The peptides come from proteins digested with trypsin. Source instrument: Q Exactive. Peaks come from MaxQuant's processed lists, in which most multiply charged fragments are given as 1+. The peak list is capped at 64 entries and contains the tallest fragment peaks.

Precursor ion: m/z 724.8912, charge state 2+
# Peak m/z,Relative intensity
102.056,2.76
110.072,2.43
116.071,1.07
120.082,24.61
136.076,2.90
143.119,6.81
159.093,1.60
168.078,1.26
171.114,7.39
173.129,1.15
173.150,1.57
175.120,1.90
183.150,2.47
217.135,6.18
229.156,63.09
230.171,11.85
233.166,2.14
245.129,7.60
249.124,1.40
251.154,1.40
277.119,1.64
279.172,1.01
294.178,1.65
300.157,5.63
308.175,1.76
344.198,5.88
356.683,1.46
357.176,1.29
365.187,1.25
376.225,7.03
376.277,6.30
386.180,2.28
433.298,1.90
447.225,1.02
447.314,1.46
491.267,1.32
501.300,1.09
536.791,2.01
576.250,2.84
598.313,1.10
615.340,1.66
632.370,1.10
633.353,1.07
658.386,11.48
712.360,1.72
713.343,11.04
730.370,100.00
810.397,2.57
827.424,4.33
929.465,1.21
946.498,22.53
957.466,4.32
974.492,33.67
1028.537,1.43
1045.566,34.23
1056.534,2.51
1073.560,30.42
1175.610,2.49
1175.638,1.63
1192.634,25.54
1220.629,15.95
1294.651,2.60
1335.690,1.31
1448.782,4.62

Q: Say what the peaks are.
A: 229.156 y2+, 376.225 y3+, 501.300 b2+, 615.340 b3+, 730.370 b4+, 827.424 b5+, 974.492 b6+, 1073.560 b7+, 1220.629 b8+, 598.313 b3-NH3+, 712.360 b4-H2O+, 713.343 b4-NH3+, 810.397 b5-NH3+, 957.466 b6-NH3+, 1056.534 b7-NH3+, 946.498 a6+, 1045.566 a7+, 1192.634 a8+, 1448.782 parent+, 217.135 int(PF-CO), 245.129 int(PF), 344.198 int(PFV), 386.180 int(RND), 491.267 int(PFVF), 120.082 F immonium, 230.171 intact tag

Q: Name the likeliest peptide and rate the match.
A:
1) (tmt)-DRNDPFVFPL (0.99)

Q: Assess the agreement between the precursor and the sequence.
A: Error in ppm: +1.1 (calculated m/z 724.8904).

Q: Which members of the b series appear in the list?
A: b2, b3, b4, b5, b6, b7 and b8.